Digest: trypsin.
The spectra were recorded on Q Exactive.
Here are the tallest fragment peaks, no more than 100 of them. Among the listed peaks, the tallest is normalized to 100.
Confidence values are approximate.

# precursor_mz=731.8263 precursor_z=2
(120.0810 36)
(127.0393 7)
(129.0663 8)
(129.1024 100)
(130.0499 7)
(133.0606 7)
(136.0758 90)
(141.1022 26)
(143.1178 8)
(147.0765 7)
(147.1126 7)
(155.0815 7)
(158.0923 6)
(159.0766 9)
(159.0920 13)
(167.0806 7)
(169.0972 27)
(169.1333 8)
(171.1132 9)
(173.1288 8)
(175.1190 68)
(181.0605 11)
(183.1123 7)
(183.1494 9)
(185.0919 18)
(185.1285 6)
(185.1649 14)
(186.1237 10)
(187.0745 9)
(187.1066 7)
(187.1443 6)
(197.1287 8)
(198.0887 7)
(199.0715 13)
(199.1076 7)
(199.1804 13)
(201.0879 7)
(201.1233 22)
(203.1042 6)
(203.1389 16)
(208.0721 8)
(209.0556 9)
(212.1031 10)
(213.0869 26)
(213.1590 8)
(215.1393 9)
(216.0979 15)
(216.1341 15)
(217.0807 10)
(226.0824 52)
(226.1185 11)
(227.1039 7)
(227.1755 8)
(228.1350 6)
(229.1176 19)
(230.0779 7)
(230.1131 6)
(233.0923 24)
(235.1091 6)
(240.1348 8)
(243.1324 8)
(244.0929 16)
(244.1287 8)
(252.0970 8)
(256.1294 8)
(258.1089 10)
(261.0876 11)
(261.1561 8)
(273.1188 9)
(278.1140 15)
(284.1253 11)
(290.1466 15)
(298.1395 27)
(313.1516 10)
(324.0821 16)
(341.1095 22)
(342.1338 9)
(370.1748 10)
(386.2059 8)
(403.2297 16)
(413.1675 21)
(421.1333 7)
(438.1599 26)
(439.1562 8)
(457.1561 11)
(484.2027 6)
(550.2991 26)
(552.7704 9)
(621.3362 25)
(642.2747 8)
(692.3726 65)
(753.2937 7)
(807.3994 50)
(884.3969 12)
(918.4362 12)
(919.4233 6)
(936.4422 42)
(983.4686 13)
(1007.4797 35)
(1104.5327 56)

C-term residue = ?
R = arginine.

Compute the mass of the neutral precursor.
That works out to 1461.638 Da: (m/z − 1.00728) × 2.

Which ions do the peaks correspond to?
175.1190 y1+; 290.1466 y2+; 403.2297 y3+; 550.2991 y4+; 621.3362 y5+; 692.3726 y6+; 807.3994 y7+; 936.4422 y8+; 1007.4797 y9+; 1104.5327 y10+; 552.7704 y10++; 244.0929 b2+; 158.0923 y1-NH3+; 273.1188 y2-NH3+; 386.2059 y3-NH3+; 918.4362 y8-H2O+; 919.4233 y8-NH3+; 226.0824 b2-H2O+; 341.1095 b3-H2O+; 438.1599 b4-H2O+; 216.0979 a2+; 258.1089 DAA internal; 284.1253 DPA internal; 298.1395 PAE internal; 413.1675 DPAE internal; 484.2027 PAEDA internal; 120.0810 immonium F

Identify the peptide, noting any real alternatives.
ENDPAEDAAFLDR [near certain]

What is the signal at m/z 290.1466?
m/z 290.1466 represents y2+, namely the last 2 residues (DR), charge 1+.

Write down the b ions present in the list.
b2.